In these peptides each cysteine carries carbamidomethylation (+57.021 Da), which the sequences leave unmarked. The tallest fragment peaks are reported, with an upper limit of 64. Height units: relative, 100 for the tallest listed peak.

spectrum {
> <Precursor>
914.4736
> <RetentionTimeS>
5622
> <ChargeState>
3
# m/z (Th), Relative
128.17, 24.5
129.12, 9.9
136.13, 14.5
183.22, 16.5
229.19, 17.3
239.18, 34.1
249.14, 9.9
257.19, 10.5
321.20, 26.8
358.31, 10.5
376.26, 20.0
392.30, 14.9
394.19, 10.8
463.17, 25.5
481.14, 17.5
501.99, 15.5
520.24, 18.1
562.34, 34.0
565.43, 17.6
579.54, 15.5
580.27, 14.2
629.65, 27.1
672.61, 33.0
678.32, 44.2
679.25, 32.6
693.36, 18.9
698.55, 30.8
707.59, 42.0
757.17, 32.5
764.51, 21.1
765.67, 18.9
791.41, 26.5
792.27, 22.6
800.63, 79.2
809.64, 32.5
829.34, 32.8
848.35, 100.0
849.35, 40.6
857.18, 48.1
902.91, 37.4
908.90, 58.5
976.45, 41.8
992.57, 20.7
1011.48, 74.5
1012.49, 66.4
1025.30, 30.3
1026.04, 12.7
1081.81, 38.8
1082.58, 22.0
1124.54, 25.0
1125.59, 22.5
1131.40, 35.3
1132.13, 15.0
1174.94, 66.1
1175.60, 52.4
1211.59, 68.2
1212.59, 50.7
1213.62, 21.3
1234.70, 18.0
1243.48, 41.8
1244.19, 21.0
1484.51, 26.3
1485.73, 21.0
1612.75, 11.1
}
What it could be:
1. (+42.01)-ITHSVLAIDHQSSVSLYGLSAQASSK [very low]
Fragment matches: {"a(1)": 128.17, "imm(Y)": 136.13, "a(2)": 229.19, "b(2)-H2O": 239.18, "b(2)": 257.19, "y(3)": 321.20, "b(3)-H2O": 376.26, "y(4)": 392.30, "b(3)": 394.19, "b(4)-H2O": 463.17, "b(4)": 481.14, "y(5)": 520.24, "b(5)-H2O": 562.34, "b(10)²⁺": 565.43, "b(5)": 580.27, "b(11)²⁺": 629.65, "y(7)": 678.32, "b(6)": 693.36, "b(7)": 764.51, "y(8)": 791.41, "b(15)-H2O²⁺": 800.63, "b(15)²⁺": 809.64, "y(24)³⁺": 829.34, "y(9)": 848.35, "y(9) iso1": 849.35, "b(18)²⁺": 976.45, "b(9)": 992.57, "y(10)": 1011.48, "y(20)²⁺": 1025.30, "y(21)²⁺": 1081.81, "y(11)": 1124.54, "y(11) iso1": 1125.59, "y(22)²⁺": 1131.40, "y(23)²⁺": 1174.94, "b(22)²⁺": 1175.60, "y(12)": 1211.59, "y(12) iso1": 1212.59, "y(24)²⁺": 1243.48, "y(15)": 1484.51, "y(16)": 1612.75}

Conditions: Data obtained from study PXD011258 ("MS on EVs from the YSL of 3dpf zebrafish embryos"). The specimen is from Danio rerio. Recorded for this sample: material: extracellular vesicles. Cleavage enzyme: trypsin. Instrument and fragmentation method: LTQ Orbitrap, HCD. MS2 resolution: low (0.5 m/z tolerance).